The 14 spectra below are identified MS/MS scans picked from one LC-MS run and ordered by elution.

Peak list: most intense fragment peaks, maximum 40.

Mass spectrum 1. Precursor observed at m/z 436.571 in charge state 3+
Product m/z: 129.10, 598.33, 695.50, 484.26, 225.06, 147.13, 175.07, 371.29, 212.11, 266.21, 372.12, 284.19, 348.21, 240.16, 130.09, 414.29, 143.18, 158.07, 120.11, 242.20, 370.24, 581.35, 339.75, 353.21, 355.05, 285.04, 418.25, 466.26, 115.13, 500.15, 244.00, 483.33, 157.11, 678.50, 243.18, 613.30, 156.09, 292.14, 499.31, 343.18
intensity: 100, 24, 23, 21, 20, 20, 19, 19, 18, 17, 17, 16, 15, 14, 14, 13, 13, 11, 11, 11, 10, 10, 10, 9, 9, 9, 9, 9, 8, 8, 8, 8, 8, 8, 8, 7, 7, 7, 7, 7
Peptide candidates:
- IKQENPNLSHK 99%
Modifications: none; Bonds covered: 9 of 10; Precursor neutral mass: 1306.691 Da
Matched peaks:
- 129.10: y1-H2O+
- 147.13: y1+
- 242.20: b2+
- 266.21: y2-H2O+
- 284.19: y2+
- 348.21: y6++
- 353.21: y3-H2O+ or b3-NH3+
- 370.24: b3+
- 371.29: y3+
- 466.26: y4-H2O+
- 484.26: y4+
- 499.31: b4+
- 581.35: b10++ or y5-NH3+
- 598.33: y5+
- 613.30: b5+
- 695.50: y6+

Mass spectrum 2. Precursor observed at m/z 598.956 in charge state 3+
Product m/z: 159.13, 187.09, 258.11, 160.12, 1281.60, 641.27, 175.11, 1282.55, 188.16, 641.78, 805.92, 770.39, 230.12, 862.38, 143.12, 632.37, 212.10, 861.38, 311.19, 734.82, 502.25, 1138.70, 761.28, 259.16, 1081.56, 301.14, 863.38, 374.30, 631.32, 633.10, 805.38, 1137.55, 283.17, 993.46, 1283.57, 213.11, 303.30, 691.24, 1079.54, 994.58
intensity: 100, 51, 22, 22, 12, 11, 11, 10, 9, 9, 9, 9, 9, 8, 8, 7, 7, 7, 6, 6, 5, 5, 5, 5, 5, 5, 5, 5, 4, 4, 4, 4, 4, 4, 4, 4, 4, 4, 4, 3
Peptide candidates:
- SVAASVGSGSMTEEQAKR 99%
Modifications: none; Bonds covered: 9 of 17; Precursor neutral mass: 1793.846 Da
Matched peaks:
- 159.13: a2+
- 175.11: y1+
- 187.09: b2+
- 230.12: a3+
- 258.11: b3+
- 301.14: a4+
- 303.30: y2+
- 311.19: b4-H2O+
- 374.30: y3+
- 502.25: y4+
- 631.32: y5+
- 641.27: b8-H2O+ or y12++
- 805.38: y16++
- 861.38: y7+
- 1079.54: y9+

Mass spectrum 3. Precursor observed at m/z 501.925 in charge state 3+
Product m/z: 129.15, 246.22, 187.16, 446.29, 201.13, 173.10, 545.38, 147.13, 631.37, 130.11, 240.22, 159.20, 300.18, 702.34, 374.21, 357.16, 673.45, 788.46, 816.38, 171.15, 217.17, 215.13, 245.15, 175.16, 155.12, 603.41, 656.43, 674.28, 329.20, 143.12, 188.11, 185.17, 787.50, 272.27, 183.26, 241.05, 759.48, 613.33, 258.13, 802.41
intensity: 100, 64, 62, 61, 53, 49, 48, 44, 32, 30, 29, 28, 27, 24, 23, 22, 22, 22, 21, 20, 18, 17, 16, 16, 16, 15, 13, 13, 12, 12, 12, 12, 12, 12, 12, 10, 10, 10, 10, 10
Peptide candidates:
- AEKPFEEQVAEVK 99%
Modifications: none; Bonds covered: 8 of 12; Precursor neutral mass: 1502.753 Da
Matched peaks:
- 129.15: y1-H2O+
- 147.13: y1+
- 173.10: a2+
- 201.13: b2+
- 246.22: y2+
- 329.20: b3+
- 446.29: y4+
- 545.38: y5+
- 656.43: y6-NH3+
- 673.45: y6+
- 674.28: y6+ M+1
- 702.34: b6+
- 802.41: y7+

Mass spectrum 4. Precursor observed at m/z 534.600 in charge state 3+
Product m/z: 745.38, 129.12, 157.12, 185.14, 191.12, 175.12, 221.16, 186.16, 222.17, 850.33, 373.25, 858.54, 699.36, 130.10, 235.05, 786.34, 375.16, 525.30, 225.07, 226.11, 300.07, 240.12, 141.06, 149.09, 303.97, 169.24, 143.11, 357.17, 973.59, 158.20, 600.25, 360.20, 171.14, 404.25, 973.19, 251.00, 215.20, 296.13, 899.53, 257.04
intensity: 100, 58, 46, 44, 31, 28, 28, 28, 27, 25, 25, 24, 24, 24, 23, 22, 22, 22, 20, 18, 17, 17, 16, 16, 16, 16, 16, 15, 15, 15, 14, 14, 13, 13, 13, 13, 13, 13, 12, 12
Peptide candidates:
- LAANAGMDIPDETRK 90%
Modifications: none; Bonds covered: 5 of 14; Precursor neutral mass: 1600.778 Da
Matched peaks:
- 129.12: y1-H2O+
- 157.12: a2+
- 185.14: b2+
- 404.25: y3+
- 600.25: b12++
- 745.38: y6+
- 858.54: y7+
- 973.59: y8+

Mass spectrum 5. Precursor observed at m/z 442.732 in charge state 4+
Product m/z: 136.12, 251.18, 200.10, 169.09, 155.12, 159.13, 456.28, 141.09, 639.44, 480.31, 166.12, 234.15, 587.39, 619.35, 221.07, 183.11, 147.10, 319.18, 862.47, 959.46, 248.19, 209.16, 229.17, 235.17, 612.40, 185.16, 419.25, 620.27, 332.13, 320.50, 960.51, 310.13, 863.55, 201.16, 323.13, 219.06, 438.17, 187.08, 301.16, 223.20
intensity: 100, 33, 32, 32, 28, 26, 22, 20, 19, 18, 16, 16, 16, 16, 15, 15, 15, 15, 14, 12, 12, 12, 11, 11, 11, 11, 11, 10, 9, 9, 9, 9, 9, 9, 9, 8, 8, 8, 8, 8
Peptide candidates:
- NILHPAYPGSVYHATK 90%
Modifications: none; Bonds covered: 7 of 15; Precursor neutral mass: 1766.899 Da
Matched peaks:
- 136.12: immonium Y
- 147.10: y1+
- 200.10: a2+
- 248.19: y2+
- 301.16: y3-H2O+
- 319.18: y3+
- 456.28: y4+
- 480.31: y9++
- 619.35: y5+
- 862.47: y8+
- 863.55: y8+ M+1
- 959.46: y9+
- 960.51: y9+ M+1

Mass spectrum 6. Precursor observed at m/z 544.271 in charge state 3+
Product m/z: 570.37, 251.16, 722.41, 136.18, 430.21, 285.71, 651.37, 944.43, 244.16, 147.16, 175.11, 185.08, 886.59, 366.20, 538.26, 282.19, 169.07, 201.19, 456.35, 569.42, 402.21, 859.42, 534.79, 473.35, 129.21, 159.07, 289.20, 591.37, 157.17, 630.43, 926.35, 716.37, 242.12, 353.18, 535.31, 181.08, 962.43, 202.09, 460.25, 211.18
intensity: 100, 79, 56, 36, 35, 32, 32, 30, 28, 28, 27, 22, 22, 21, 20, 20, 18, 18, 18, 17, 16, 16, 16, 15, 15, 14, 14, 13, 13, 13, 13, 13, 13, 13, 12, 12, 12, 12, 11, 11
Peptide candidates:
- DYGAHTETSVPALAAK 90%
Modifications: none; Bonds covered: 6 of 15; Precursor neutral mass: 1629.791 Da
Matched peaks:
- 129.21: y1-H2O+
- 136.18: immonium Y
- 147.16: y1+
- 201.19: y2-NH3+
- 251.16: a2+
- 285.71: y6++
- 289.20: y3+
- 402.21: y4+
- 456.35: y5-NH3+
- 473.35: y5+
- 570.37: y6+
- 651.37: y7-H2O+
- 944.43: b9-H2O+
- 962.43: b9+

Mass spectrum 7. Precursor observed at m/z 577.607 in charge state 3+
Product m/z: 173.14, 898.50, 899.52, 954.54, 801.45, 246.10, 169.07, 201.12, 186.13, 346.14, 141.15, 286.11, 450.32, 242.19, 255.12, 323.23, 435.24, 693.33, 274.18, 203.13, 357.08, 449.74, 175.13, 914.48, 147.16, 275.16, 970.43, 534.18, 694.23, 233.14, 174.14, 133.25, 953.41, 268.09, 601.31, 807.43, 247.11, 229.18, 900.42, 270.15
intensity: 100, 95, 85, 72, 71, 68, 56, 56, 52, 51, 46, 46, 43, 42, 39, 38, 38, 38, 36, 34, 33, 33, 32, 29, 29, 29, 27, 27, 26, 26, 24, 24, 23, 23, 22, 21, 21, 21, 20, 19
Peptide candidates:
- ANC(cam)IDSTAPAEHVFAK 90%
Modifications: carbamidomethylation on C3; Bonds covered: 7 of 15; Precursor neutral mass: 1729.799 Da
Matched peaks:
- 147.16: y1+
- 169.07: b2-NH3+
- 186.13: b2+
- 233.14: y4++
- 346.14: b3+
- 449.74: y8++
- 601.31: y5+
- 693.33: y13++
- 801.45: y7+
- 898.50: y8+

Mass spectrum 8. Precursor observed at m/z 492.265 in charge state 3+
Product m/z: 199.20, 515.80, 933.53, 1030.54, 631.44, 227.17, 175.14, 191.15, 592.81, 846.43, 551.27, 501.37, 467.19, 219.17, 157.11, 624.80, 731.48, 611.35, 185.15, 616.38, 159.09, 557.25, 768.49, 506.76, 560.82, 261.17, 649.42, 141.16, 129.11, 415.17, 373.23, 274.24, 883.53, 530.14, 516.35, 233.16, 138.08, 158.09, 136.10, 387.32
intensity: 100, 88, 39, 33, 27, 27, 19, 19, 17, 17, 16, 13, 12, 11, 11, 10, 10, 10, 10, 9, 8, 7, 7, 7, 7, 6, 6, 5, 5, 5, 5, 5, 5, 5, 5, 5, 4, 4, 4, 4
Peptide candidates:
- LIFAPSDDDKVVR 99%
Modifications: none; Bonds covered: 11 of 12; Precursor neutral mass: 1473.773 Da
Matched peaks:
- 157.11: y1-H2O+
- 175.14: y1+
- 199.20: a2+
- 227.17: b2+
- 274.24: y2+
- 373.23: y3+
- 467.19: y8++
- 501.37: y4+
- 506.76: y9-H2O++
- 515.80: y9++
- 551.27: y10++
- 611.35: b6-H2O+
- 616.38: y5+
- 624.80: y11++
- 731.48: y6+
- 846.43: y7+
- 933.53: y8+
- 1030.54: y9+

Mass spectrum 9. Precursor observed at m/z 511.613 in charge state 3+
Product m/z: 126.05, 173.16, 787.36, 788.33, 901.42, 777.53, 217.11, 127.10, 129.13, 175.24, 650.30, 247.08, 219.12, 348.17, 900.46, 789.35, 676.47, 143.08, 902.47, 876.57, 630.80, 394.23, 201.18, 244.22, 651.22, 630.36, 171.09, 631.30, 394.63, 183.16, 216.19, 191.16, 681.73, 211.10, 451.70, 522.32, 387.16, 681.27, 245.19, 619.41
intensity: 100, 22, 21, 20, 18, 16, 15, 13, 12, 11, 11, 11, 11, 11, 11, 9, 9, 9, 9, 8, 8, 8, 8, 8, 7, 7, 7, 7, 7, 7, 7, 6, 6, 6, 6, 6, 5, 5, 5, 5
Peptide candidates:
- FANNPLVTGPPHIR 90%
Modifications: none; Bonds covered: 7 of 13; Precursor neutral mass: 1531.817 Da
Matched peaks:
- 175.24: y1+
- 191.16: a2+
- 201.18: b2-H2O+
- 219.12: b2+
- 522.32: y4+
- 619.41: y5+
- 676.47: y6+
- 777.53: y7+
- 876.57: y8+

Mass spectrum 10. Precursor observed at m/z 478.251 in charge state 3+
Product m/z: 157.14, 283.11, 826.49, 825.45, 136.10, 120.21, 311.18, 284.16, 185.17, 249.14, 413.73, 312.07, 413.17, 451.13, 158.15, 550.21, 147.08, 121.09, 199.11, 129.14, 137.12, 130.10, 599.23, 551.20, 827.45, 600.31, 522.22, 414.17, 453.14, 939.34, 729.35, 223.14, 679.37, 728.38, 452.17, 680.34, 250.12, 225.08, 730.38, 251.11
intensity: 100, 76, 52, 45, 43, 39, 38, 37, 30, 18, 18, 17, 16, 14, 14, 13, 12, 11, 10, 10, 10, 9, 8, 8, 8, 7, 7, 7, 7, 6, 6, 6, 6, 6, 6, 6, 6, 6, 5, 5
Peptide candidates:
- AIFYIPESHVEK 99%
Modifications: none; Bonds covered: 5 of 11; Precursor neutral mass: 1431.731 Da
Matched peaks:
- 120.21: immonium F
- 129.14: y1-H2O+
- 136.10: immonium Y
- 147.08: y1+
- 157.14: a2+
- 185.17: b2+
- 413.17: y7++
- 599.23: y5+
- 728.38: y6+
- 825.45: y7+

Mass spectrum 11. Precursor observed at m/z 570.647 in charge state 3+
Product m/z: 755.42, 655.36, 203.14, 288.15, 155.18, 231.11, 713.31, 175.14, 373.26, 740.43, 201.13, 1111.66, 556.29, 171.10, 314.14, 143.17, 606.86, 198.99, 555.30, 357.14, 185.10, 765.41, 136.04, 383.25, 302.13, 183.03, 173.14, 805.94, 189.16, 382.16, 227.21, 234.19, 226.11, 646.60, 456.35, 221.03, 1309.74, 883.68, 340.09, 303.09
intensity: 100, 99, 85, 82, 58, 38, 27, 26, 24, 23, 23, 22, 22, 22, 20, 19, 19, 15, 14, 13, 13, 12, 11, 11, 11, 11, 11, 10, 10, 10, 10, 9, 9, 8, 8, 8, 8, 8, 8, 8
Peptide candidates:
- VMGLPTGGNKPELLQR 99%
Modifications: none; Bonds covered: 10 of 15; Precursor neutral mass: 1708.919 Da
Matched peaks:
- 175.14: y1+
- 201.13: b4++
- 203.14: a2+
- 231.11: b2+
- 288.15: b3+
- 357.14: b8++
- 373.26: a4+
- 383.25: b4-H2O+
- 556.29: y10++
- 606.86: y11++
- 646.60: y12-H2O++
- 655.36: y12++
- 713.31: b8+
- 740.43: y14++
- 755.42: y6+
- 805.94: y15++
- 883.68: y7+
- 1111.66: y10+
- 1309.74: y12+

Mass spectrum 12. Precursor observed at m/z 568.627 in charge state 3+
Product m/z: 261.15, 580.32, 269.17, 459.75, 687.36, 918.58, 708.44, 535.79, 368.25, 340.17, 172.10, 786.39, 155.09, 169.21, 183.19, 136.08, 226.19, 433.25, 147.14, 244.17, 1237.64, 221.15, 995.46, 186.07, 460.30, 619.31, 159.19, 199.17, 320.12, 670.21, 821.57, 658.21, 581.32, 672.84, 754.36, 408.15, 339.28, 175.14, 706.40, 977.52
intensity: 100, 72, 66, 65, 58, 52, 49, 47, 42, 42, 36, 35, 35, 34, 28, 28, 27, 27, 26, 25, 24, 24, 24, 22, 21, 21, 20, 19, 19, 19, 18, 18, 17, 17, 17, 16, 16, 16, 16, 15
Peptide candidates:
- VPGNVGFDPLKFGDNK 99%
Modifications: none; Bonds covered: 11 of 15; Precursor neutral mass: 1702.859 Da
Matched peaks:
- 147.14: y1+
- 169.21: a2+
- 226.19: a3+
- 244.17: y2-NH3+
- 261.15: y2+
- 368.25: b4+
- 433.25: y4+
- 459.75: y8++
- 535.79: y15+++
- 580.32: y5+
- 581.32: y5+ M+1
- 619.31: y11++
- 708.44: y6+
- 754.36: y14++
- 786.39: b8+
- 821.57: y7+
- 918.58: y8+
- 1237.64: y11+

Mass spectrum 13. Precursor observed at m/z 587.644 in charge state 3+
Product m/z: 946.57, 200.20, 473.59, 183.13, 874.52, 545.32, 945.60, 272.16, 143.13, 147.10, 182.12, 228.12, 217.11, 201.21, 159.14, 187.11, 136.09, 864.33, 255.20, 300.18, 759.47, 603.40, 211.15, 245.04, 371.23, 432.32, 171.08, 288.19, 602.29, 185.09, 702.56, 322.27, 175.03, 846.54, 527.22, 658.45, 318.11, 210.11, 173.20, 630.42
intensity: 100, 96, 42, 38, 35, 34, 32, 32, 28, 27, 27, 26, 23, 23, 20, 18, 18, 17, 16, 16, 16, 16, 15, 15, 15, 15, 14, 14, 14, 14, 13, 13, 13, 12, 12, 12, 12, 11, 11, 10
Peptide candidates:
- AVPSSDSAEASTLLATIK 90%
Modifications: none; Bonds covered: 7 of 17; Precursor neutral mass: 1759.910 Da
Matched peaks:
- 143.13: a2+
- 147.10: y1+
- 171.08: b2+
- 432.32: y4+
- 545.32: y5+
- 658.45: y6+
- 759.47: y7+
- 846.54: y8+

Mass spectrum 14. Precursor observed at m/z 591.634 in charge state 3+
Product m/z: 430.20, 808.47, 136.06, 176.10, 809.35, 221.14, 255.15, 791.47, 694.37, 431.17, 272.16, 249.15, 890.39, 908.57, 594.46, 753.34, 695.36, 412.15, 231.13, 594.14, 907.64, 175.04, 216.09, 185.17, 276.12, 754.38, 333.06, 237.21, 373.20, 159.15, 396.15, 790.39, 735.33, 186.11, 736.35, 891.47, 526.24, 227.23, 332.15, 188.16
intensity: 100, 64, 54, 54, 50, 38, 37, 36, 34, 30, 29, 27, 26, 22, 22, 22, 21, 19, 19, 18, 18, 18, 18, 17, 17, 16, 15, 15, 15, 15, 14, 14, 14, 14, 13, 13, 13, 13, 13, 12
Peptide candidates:
- FTTGFQALVNTYGTPR 99%
Modifications: none; Bonds covered: 8 of 15; Precursor neutral mass: 1771.880 Da
Matched peaks:
- 136.06: immonium Y
- 175.04: y1+
- 221.14: a2+
- 231.13: b2-H2O+
- 249.15: b2+
- 255.15: y2-NH3+
- 272.16: y2+
- 332.15: b3-H2O+
- 373.20: y3+
- 412.15: y4-H2O+
- 430.20: y4+
- 431.17: y4+ M+1
- 526.24: a5+
- 694.37: y6+
- 735.33: b7-H2O+
- 753.34: b7+
- 790.39: y7-H2O+
- 808.47: y7+
- 890.39: y8-NH3+
- 891.47: y8-NH3+ M+1

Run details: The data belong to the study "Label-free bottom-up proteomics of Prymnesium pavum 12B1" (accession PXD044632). Sample species: Prymnesium parvum. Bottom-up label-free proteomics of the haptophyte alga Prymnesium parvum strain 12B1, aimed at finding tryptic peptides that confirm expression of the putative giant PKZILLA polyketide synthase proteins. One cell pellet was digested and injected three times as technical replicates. Experimental condition: strain: 12B1; material: lyophilized cell pellet; extract: tryptic peptides (urea/SDS lysate). Protein cleavage by trypsin. These are HCD spectra acquired on Orbitrap Fusion. The fragment scans are low resolution (about ±0.5 m/z).